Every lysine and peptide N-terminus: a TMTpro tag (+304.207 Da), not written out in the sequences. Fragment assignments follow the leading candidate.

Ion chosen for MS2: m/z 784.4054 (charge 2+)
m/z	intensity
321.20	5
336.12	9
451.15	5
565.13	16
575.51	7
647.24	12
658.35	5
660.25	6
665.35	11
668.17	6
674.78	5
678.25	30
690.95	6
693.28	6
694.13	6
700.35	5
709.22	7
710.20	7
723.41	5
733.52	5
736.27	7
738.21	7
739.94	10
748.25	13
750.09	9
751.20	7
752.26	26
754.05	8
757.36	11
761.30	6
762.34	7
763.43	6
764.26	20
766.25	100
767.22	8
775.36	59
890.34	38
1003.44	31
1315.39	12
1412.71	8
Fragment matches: 565.13: y5, 678.25: y6, 647.24: b3, 890.34: b5, 1003.44: b6, 1315.39: b9, 1412.71: b10, 336.12: y3-H2O, 451.15: y4-NH3, 660.25: y6-H2O, 757.36: b4-H2O
First choice: VQDQDLPNTPH - 0.99
Modifications: only the fixed ones | Monoisotopic mass: 1566.7963 Da | Backbone bonds with an ion: 5 of 10 | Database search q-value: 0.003 | Source protein: Desmocollin-1 (DSC1, Q08554) | Location: 377-387 | Organism: Homo sapiens | Observed mass: 1566.796 Da | Termini: one end was not made by the enzyme | Stretches of unproven order: V1-D3, Q4-D5, P7-T9

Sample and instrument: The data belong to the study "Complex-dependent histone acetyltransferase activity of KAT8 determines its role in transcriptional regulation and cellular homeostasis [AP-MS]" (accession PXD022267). Taxon: Homo sapiens. The study examines how the acetyltransferase KAT8 acts within the NSL and MSL complexes in human cells. For this interactome part, FLAG-tagged NSL complex members (KANSL2, KANSL3, KAT8) were immunoprecipitated from THP-1 cells and compared with parental THP-1 cells, four replicates each, multiplexed with TMTpro. Sample conditions: strain: THP-1; material: cells, anti-FLAG immunoprecipitate; treatment: anti-FLAG pull-down; mixed bait: parental, FLAG-KANSL2, FLAG-KANSL3, FLAG-KAT8. The digesting enzyme was trypsin. Mass spectrometer Orbitrap Fusion Lumos, fragmentation CID. Low-resolution MS/MS; allow 0.5 m/z on fragment masses.